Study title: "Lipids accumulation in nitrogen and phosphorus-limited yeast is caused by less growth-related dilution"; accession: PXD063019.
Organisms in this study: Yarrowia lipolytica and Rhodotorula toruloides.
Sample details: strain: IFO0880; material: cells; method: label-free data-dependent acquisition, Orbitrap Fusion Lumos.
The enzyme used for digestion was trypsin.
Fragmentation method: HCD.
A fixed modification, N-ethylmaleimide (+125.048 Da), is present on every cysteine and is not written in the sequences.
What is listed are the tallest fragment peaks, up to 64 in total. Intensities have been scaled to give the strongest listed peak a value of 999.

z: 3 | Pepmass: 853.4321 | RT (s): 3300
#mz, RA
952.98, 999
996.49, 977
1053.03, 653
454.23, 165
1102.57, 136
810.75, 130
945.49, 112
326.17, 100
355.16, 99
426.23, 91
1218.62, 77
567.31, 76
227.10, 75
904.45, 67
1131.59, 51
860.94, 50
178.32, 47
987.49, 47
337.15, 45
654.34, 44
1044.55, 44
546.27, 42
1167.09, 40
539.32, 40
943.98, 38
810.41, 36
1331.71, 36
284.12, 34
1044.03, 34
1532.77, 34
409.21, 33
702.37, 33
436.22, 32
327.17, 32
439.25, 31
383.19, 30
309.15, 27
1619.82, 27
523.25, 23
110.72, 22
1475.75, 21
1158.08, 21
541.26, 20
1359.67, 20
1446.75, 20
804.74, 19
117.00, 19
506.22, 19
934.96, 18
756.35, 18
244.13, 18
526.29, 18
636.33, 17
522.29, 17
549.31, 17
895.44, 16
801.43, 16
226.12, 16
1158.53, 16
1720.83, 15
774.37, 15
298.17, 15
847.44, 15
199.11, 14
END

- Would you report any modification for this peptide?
  No, nothing to report.

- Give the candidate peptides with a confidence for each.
  AGPEVISPSTSGGSLSSVGSVRPNMGK, 99%

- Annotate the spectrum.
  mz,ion
199.11,int PE-28
226.12,b3
227.10,int PE
244.13,int SVG
284.12,int GPE
298.17,int ISP
326.17,int PEV
327.17,a4
337.15,b4-18
355.16,b4
383.19,int GPEV
426.23,a5
436.22,b5-18
439.25,int PEVI
454.23,b5
526.29,int PEVIS
539.32,a6
546.27,y5
549.31,b6-18
567.31,b6
636.33,b7-18
654.34,b7
702.37,y6
801.43,y7
810.41,y17^2+
810.75,y25^3+
860.94,y18^2+
895.44,y19-18^2+
904.45,y19^2+
943.98,y20-18^2+
945.49,y9
952.98,y20^2+
987.49,y21-18^2+
996.49,y21^2+
1044.03,y22-18^2+
1044.55,y10
1053.03,y22^2+
1102.57,y23^2+
1131.59,y11
1158.08,y24-18^2+
1167.09,y24^2+
1218.62,y12
1331.71,y13
1475.75,y15
1532.77,y16
1619.82,y17